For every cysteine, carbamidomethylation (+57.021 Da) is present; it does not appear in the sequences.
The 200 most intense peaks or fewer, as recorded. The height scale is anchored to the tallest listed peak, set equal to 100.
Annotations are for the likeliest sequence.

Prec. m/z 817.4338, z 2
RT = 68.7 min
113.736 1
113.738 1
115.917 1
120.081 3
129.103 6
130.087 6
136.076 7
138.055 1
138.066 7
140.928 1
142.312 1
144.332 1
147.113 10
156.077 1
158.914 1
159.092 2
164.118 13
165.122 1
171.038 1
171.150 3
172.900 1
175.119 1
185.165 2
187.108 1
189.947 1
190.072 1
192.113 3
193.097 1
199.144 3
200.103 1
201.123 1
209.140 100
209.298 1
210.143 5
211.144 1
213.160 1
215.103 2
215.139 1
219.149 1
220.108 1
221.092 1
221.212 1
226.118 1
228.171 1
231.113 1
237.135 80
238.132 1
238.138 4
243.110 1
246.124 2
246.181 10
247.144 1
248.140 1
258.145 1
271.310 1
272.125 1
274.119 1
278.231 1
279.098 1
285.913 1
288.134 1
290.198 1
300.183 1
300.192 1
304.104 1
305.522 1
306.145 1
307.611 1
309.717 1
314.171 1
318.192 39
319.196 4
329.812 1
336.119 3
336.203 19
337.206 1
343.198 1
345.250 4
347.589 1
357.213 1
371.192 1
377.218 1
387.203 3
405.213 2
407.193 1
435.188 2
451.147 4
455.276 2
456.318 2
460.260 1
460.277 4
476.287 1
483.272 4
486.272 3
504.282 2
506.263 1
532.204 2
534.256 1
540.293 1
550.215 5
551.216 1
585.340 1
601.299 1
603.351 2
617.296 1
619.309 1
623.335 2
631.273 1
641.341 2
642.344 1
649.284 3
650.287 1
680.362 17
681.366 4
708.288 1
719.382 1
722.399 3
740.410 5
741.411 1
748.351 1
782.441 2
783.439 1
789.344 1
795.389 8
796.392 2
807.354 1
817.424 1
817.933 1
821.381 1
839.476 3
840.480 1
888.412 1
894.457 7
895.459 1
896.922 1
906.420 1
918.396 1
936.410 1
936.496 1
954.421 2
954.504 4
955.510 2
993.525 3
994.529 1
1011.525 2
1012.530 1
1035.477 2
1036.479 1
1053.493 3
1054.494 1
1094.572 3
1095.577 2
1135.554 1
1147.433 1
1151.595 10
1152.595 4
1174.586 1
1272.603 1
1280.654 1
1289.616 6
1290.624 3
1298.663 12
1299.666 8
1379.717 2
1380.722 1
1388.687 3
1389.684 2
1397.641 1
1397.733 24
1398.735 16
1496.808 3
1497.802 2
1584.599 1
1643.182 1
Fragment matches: 147.113 y1; 246.181 y2; 345.250 y3; 460.277 y4; 623.335 y5; 680.362 y6; 1094.572 y10; 1151.595 y11; 1298.663 y12; 1397.733 y13; 1496.808 y14; 237.135 b2; 336.203 b3; 483.272 b4; 540.293 b5; 954.504 b9; 1011.525 b10; 506.263 b10^2; 1174.586 b11; 1289.616 b12; 1388.687 b13; 129.103 y1-H2O; 130.087 y1-NH3; 228.171 y2-H2O; 1280.654 y12-H2O; 1379.717 y13-H2O; 318.192 b3-H2O; 936.496 b9-H2O; 993.525 b10-H2O; 209.140 a2; 455.276 a4; 171.150 int VV-CO; 187.108 int SV; 193.097 int GY-CO; 199.144 int VV; 215.103 int DV; 219.149 int VF-CO; 221.092 int GY; 247.144 int VF; 279.098 int YD; 314.171 int DVV; 336.119 int GYD; 343.198 int GSVV; 435.188 int GYDV; 120.081 F immonium; 136.076 Y immonium; 210.143 a2 M+1; 211.144 a2 M+2; 238.138 b2 M+1; 319.196 b3-H2O M+1; 337.206 b3 M+1; 681.366 y6 M+1; 955.510 b9 M+1; 994.529 b10-H2O M+1; 1012.530 b10 M+1; 1095.577 y10 M+1; 1152.595 y11 M+1; 1290.624 b12 M+1; 1299.666 y12 M+1; 1380.722 y13-H2O M+1; 1389.684 b13 M+1; 1398.735 y13 M+1; 1497.802 y14 M+1
Putative IDs: {"HVVFGSVVEGYDVVK": "almost certain, 99%"}
Error: +1.2 ppm
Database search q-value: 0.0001

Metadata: Digestion protease: trypsin. The mass spectrometer used for acquisition was Q Exactive.